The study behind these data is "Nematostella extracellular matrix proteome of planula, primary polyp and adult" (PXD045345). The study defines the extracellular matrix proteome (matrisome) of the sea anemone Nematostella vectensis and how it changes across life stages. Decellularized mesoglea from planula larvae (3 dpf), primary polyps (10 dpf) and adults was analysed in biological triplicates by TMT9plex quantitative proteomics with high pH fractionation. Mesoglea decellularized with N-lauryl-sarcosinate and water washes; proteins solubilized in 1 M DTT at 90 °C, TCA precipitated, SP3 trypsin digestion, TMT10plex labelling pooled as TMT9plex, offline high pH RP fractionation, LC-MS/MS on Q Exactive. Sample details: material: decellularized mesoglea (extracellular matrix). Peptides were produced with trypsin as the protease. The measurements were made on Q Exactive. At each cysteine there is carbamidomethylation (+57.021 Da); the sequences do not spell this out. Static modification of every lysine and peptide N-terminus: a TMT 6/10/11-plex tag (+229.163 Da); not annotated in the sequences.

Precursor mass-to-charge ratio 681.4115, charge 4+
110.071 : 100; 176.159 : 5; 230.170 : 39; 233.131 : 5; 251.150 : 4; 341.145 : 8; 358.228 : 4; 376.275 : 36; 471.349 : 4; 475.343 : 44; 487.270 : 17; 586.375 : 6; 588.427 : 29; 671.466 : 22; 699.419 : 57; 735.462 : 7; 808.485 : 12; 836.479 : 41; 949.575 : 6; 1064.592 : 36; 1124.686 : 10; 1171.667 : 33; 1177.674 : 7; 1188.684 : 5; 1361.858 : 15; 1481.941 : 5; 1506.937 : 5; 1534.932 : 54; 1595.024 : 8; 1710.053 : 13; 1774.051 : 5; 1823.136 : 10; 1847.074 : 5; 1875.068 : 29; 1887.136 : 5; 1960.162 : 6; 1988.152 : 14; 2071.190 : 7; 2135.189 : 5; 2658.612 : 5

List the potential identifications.
QEVLHLDLKPENIM[+15.9949]IVK (99%)

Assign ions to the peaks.
y_1 (376.275) | y_2 (475.343) | y_3 (588.427) | y_4 (735.462) | y_8 (1188.684) | y_11 (1774.051) | y_12 (1887.136) | b_1 (358.228) | b_2 (487.270) | b_4 (699.419) | b_5 (836.479) | b_7 (1064.592) | b_8 (1177.674) | b_9 (1534.932) | b_12 (1875.068) | b_13 (1988.152) | b_14 (2135.189) | y_4-64 (671.466) | y_8-64 (1124.686) | y_8-17 (1171.667) | y_9-64 (1481.941) | y_10-64 (1595.024) | y_11-64 (1710.053) | y_12-64 (1823.136) | b_14-64 (2071.190) | a_5 (808.485) | a_9 (1506.937) | a_12 (1847.074) | a_13 (1960.162) | LH internal (251.150) | PEN internal (341.145) | LK internal (471.349) | DLK internal (586.375) | imm H (110.071) | whole tag (230.170)

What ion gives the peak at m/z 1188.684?
Ion: y_8. m/z: 1188.684. Corresponds to the last 8 residues (PENIMIVK), charge 1+.

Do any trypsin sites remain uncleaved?
No missed cleavages.

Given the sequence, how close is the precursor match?
The error is +3.6 ppm, given a calculated m/z of 681.4091.

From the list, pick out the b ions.
b1, b2, b4, b5, b7, b8, b9, b12, b13 and b14.